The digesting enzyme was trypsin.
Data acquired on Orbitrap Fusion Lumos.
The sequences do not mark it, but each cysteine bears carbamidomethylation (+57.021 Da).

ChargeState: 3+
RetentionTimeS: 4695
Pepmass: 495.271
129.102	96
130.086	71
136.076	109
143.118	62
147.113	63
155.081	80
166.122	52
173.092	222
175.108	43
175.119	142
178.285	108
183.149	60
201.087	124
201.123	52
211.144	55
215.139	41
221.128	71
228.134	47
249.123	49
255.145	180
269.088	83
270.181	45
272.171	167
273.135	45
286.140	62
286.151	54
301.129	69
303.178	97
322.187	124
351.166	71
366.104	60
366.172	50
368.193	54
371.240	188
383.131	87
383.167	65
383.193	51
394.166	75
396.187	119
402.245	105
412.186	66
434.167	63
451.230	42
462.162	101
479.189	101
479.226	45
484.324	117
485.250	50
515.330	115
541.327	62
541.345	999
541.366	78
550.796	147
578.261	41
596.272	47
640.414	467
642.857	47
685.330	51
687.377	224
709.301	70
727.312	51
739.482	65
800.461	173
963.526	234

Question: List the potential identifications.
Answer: TTTFYMVVGIVPR
Match confidence: 0.99

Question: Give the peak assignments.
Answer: 175.119: y1, 272.171: y2, 371.240: y3, 484.324: y4, 541.345: y5, 640.414: y6, 739.482: y7, 255.145: y2-NH3, 286.140: b3-H2O, 596.272: b5-H2O, 727.312: b6-H2O, 175.108: a2, 270.181: VGI internal, 412.186: TFY internal, 136.076: immonium Y

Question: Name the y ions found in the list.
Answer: y1, y2, y3, y4, y5, y6 and y7.

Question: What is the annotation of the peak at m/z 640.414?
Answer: m/z 640.414 is assigned as y6, that is, the last 6 residues (VGIVPR), charge 1+.

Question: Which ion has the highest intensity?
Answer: m/z 541.345 = y5; the last 5 residues (GIVPR), charge 1+.